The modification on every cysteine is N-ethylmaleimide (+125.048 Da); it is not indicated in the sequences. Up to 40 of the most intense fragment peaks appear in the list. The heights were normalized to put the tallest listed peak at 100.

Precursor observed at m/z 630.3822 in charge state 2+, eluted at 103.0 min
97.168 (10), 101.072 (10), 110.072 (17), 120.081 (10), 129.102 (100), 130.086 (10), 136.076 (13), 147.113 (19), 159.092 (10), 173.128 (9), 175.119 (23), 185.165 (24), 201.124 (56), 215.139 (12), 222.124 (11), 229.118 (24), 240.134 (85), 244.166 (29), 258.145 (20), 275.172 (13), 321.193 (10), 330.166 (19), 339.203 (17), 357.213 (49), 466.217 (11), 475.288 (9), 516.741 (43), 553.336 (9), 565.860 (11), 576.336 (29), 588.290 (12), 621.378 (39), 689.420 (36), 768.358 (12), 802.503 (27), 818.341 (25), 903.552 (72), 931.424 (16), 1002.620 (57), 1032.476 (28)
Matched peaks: y1 at 147.113; y3 at 275.172; y5 at 475.288; y6 at 576.336; y7 at 689.420; y8 at 802.503; y9 at 903.552; y10 at 1002.620; y11++ at 565.860; b2 at 258.145; b3 at 357.213; y1-H2O at 129.102; y1-NH3 at 130.086; y2-NH3 at 201.124; b2-H2O at 240.134; b3-H2O at 339.203; b5-H2O at 553.336; prec-H2O++ at 621.378; internal-TL at 215.139
First choice: EKVTLITSIGAK
Confidence in the match: near certain
Competing matches: nothing close
Formula: C56H102N14O18
Monoisotopic mass: 1258.7497 Da
Error: +0.2 ppm
Explained intensity: 65%
Precursor neutral mass: 1258.750 Da
Order taken from the database: S8-I9, G10-A11
Likely co-fragmented peptide: DITLDDHFER, charge 2, m/z 630.80; its peaks: y1 at 175.119; b2 at 229.118; b3 at 330.166; y4 at 588.290; y6 at 818.341; y7 at 931.424; y8 at 1032.476

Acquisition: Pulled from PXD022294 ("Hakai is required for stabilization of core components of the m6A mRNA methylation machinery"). The sample was obtained from Drosophila melanogaster. Conditions of this sample: strain: S2R+; material: cells; genotype: control knockdown (lacZ dsRNA). Protease: trypsin. Fragmentation by HCD; spectra measured on Q Exactive Plus.